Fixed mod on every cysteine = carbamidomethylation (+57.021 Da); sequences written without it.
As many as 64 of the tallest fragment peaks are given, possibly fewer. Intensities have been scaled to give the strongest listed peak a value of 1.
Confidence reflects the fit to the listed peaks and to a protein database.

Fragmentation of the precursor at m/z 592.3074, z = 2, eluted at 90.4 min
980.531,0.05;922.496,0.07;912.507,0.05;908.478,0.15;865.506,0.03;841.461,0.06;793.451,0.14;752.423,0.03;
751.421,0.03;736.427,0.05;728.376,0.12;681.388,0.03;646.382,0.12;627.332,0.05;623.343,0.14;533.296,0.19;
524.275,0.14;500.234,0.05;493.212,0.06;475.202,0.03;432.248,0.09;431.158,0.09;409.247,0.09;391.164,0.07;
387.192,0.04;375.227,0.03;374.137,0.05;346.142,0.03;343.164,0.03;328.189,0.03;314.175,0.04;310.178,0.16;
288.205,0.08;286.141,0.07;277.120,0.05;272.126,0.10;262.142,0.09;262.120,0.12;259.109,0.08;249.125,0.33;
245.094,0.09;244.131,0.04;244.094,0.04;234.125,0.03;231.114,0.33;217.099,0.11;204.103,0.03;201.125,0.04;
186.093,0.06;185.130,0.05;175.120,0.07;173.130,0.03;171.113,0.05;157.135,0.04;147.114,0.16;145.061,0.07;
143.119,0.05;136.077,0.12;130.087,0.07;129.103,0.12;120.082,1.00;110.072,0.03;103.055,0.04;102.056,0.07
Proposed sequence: FNEFITGLDK (0.99)
Elemental formula: C55H82N12O17 | Theoretical neutral mass: 1182.5921 Da | Share of listed intensity explained: 45% | Bond coverage: 8 of 9 | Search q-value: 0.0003 | Source protein: RRM domain-containing protein (CAALFM_C504470CA, Q5AK88) | Residues: 165-174 | Organism: Candida albicans | Measured neutral mass: 1182.600 Da | Residues the ladder does not order: F1-N2
Fragment ions: 147.114 is y1 +K, 262.142 is y2 +D, 375.227 is y3 +L, 432.248 is y4 +G, 533.296 is y5 +T, 646.382 is y6 +I, 793.451 is y7 +F, 922.496 is y8 +E, 262.120 is b2 +FN, 391.164 is b3 +E, 129.103 is y1-H2O, 130.087 is y1-NH3, 244.131 is y2-H2O, 245.094 is b2-NH3, 374.137 is b3-NH3, 234.125 is a2, 286.141 is internal GLD, 387.192 is internal TGLD, 102.056 is immonium E, 120.082 is immonium F

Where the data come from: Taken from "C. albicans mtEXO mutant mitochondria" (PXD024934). Source organism: Candida albicans. Experimental condition: material: isolated mitochondria; extract: FASP trypsin digest. Proteins were subjected to digestion with trypsin. Precursors were fragmented using HCD; instrument: LTQ Orbitrap Elite.